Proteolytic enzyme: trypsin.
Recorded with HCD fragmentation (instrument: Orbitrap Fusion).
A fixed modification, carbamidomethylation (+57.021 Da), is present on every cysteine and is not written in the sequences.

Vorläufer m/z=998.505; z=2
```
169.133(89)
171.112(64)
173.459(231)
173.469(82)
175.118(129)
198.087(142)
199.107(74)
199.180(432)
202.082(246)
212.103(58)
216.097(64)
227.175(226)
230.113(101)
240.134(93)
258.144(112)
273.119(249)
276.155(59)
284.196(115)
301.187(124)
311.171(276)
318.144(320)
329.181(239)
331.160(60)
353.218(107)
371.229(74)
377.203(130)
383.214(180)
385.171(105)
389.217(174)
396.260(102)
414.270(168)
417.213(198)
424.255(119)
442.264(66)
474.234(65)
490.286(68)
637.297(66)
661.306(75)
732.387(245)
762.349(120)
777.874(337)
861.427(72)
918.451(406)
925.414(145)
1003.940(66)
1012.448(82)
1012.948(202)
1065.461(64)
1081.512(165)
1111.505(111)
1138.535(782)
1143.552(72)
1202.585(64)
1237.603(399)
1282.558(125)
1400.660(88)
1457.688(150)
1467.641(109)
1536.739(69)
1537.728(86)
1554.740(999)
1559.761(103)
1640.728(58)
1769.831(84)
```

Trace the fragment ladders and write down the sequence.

At charge 2+, a precursor m/z of 998.505 gives a neutral mass of 1994.995 Da.

y ions read from the C-terminal end; the starting point is water plus a proton (19.018):
y2 276.155: +257.137 = a gap (could be E + K, or R + T, in either order)
y3 377.203: +101.048 = T
y4 490.286: +113.083 = L/I
y ion 732.387: +242.101 = a gap (could be N + Q, in either order)
y ion 861.427: +129.040 = E
y ion 918.451: +57.024 = G
y ion 1081.512: +163.061 = Y
y ion 1138.535: +57.023 = G
y ion 1237.603: +99.068 = V
y ion 1400.660: +163.057 = Y
y ion 1457.688: +57.028 = G
y ion 1554.740: +97.052 = P
y ion 1769.831: +215.091 = a gap (could be N + T, or Q + S, in either order)
MH+ minus the last y ion: 226.17 = a mass that would fit L/I + L/I

b ions read from the N-terminal end; the starting point is a proton (1.007):
b2 227.175: +226.168 = a mass that would fit L/I + L/I
b3 284.196: +57.021 = G
b4 371.229: +87.033 = S
b5 442.264: +71.035 = A

What the steps support is <gap 226.168>GSAPGYVGYGE<gap 242.101>LT<gap 257.137>; they leave the rest open. Any L could be I.

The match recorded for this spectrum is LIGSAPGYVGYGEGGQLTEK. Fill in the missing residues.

LI weighs 226.168, for the gap of 226.168.
GGQ weighs 242.102, for the gap of 242.101.
EK weighs 257.138, for the gap of 257.137.
Whole peptide: calculated 1994.995 Da, measured 1994.995.

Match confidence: 0.99
Annotated peaks:
171.11 internal IG
198.09 internal GSA-H2O
199.18 a2
216.10 internal GSA
227.18 b2
258.14 y2-H2O
276.16 y2
284.20 b3
318.14 internal PGY
329.18 internal IGSA
353.22 b4-H2O
371.23 b4
377.20 y3
414.27 a5
417.21 internal PGYV
424.26 b5-H2O
442.26 b5
474.23 internal PGYVG
490.29 y4
637.30 internal PGYVGY
732.39 y7
777.87 y15++
861.43 y8
918.45 y9
1081.51 y10
1138.54 y11
1237.60 y12
1400.66 y13
1457.69 y14
1536.74 y15-H2O
1554.74 y15
1769.83 y18